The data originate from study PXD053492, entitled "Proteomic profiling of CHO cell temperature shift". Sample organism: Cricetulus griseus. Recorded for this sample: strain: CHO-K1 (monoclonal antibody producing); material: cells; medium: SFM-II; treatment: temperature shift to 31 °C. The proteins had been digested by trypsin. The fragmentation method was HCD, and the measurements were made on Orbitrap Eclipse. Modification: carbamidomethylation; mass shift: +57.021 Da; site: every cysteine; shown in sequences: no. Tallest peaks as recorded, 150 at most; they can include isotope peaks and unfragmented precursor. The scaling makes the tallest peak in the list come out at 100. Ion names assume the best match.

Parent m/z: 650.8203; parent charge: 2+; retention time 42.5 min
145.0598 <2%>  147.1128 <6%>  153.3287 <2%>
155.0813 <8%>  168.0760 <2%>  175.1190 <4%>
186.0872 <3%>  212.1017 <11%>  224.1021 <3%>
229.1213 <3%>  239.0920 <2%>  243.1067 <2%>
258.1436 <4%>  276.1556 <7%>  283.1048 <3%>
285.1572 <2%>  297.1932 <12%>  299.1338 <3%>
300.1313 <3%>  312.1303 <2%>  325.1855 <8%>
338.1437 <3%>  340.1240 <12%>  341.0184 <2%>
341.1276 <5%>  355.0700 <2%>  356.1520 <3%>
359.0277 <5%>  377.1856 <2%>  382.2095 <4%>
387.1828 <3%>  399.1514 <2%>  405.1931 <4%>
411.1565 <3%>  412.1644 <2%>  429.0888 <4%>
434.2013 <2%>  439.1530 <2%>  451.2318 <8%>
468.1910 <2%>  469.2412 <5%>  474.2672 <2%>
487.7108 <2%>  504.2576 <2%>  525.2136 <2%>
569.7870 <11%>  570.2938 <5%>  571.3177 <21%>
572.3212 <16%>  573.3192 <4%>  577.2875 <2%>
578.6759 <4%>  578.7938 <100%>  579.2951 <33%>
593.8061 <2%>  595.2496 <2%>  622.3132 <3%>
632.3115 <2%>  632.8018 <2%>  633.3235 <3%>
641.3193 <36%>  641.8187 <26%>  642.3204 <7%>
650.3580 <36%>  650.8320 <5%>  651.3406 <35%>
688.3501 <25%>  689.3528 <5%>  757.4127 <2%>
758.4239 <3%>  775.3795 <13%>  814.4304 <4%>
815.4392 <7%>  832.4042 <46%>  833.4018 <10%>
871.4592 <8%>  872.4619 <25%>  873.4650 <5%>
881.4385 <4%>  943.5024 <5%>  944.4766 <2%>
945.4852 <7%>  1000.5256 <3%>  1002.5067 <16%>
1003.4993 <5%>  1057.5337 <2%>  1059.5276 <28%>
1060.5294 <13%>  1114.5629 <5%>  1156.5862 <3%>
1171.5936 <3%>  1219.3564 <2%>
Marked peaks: 147.1128 y1, 276.1556 y2, 405.1931 y3, 504.2576 y4, 688.3501 y6, 775.3795 y7, 832.4042 y8, 945.4852 y9, 1002.5067 y10, 1059.5276 y11, 1156.5862 y12, 578.7938 y12++, 622.3132 y13++, 145.0598 b2, 299.1338 b4, 356.1520 b5, 469.2412 b6, 258.1436 y2-H2O, 387.1828 y3-H2O, 569.7870 y12-H2O++, 224.1021 b3-H2O, 338.1437 b5-H2O, 451.2318 b6-H2O, 155.0813 internal-PG, 212.1017 internal-PGG, 285.1572 internal-GGLG, 325.1855 internal-PGGL, 382.2095 internal-PGGLG, 570.2938 y12-H2O++ 13C, 579.2951 y12++ 13C, 689.3528 y6 13C, 833.4018 y8 13C, 1060.5294 y11 13C
Interpretation: GSPGGLGSPSVEEK
Match probability: 0.99
Molecular formula: C54H89N15O22; Precursor neutral mass: 1299.626 Da; Order not fixed by the main ion series: P9-S10